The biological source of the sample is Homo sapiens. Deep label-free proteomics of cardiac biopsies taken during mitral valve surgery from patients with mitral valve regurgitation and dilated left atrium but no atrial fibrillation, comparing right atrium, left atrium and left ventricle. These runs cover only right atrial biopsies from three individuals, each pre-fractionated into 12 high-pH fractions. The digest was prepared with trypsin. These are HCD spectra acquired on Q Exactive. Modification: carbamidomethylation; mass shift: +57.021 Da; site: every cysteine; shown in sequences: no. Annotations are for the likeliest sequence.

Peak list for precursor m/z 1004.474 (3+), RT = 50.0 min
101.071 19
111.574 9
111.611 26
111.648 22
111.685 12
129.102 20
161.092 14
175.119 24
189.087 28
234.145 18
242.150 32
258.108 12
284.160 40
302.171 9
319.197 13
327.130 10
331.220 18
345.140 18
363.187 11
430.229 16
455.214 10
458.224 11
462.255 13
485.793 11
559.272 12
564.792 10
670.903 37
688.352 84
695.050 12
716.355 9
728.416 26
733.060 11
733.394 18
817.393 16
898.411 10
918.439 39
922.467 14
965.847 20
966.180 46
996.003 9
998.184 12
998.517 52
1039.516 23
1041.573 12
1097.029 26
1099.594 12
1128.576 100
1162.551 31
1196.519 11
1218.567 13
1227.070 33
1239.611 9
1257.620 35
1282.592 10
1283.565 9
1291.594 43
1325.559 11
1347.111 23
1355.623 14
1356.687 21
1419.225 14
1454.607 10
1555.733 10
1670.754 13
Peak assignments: y2 (234.145) | y3 (363.187) | y4 (462.255) | y6 (688.352) | y7 (817.393) | y8 (918.439) | y10 (1128.576) | y10^2 (564.792) | y11 (1257.620) | y12 (1356.687) | y17^2 (922.467) | y18^2 (996.003) | y19^2 (1039.516) | y20^2 (1097.029) | y22^2 (1227.070) | y23^2 (1291.594) | y24^2 (1355.623) | b2 (189.087) | b3 (302.171) | b4 (430.229) | b5 (559.272) | y1-18 (129.102) | y11-18 (1239.611) | y22-17^2 (1218.567) | y23-18^2 (1282.592) | y24-17^2 (1347.111) | b3-18 (284.160) | a2 (161.092) | int. LQ (242.150) | int. QE (258.108) | int. EPEV (455.214) | int. SLQE (458.224) | imm. Q (101.071)
Sequence: TSLQEEMDSFSGSQKVEPITEPEVESK
How sure: 0.99
PTMs: none
Share of listed intensity explained: 59%
Cleavages seen: 17 of 26
Neutral mass: 3010.400 Da
Order not fixed by the main ion series: T1-S2, E6-M7, S11-K15, P18-I19, P22-E23, S26-K27